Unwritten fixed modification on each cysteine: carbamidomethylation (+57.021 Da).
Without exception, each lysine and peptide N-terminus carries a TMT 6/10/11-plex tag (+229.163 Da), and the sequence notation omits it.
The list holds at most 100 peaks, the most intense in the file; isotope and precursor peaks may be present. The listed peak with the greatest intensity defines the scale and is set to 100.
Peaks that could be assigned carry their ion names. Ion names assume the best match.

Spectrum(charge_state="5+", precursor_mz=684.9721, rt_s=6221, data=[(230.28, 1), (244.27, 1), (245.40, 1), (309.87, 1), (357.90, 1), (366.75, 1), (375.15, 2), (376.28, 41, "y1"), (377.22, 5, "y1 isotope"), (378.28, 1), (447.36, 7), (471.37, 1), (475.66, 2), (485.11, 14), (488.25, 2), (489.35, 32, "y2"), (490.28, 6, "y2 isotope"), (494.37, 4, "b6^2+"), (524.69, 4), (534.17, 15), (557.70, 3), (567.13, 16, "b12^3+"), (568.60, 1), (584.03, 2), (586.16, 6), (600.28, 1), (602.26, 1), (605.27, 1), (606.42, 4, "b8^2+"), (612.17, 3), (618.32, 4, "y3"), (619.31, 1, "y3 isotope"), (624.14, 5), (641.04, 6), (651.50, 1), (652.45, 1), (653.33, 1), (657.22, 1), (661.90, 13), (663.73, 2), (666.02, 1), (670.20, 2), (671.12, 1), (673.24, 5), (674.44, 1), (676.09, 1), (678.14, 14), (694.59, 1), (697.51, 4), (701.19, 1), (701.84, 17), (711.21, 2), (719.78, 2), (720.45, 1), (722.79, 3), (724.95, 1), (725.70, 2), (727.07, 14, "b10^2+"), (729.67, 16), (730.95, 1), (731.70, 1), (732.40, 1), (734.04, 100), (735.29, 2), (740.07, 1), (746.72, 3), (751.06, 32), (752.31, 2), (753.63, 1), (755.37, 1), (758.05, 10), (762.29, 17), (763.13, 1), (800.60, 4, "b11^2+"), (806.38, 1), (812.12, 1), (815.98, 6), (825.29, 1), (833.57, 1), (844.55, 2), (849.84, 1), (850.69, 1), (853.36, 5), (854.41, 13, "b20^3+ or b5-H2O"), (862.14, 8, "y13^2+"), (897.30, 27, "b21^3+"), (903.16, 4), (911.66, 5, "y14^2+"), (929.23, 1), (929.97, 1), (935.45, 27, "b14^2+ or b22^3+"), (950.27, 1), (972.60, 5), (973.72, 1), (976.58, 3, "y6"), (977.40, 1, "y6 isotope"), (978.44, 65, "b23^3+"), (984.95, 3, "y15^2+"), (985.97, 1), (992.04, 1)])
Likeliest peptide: IIRYPDSHQLFVGNLPHDIDENELK
Certainty: very strong, 99%
Modified residues: only the fixed ones
Error: -0.1 ppm
Backbone bonds with an ion: 10 of 24
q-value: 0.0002
Protein match: Ras GTPase-activating protein-binding protein 2 (G3bp2, P97379)
Residues: 324-348
Neutral mass: 3419.824 Da

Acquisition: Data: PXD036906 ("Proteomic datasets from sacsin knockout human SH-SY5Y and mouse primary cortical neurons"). The sample under study is from Mus musculus. The digestion used trypsin. Fragmentation method: CID. Low-resolution MS/MS; allow 0.5 m/z on fragment masses.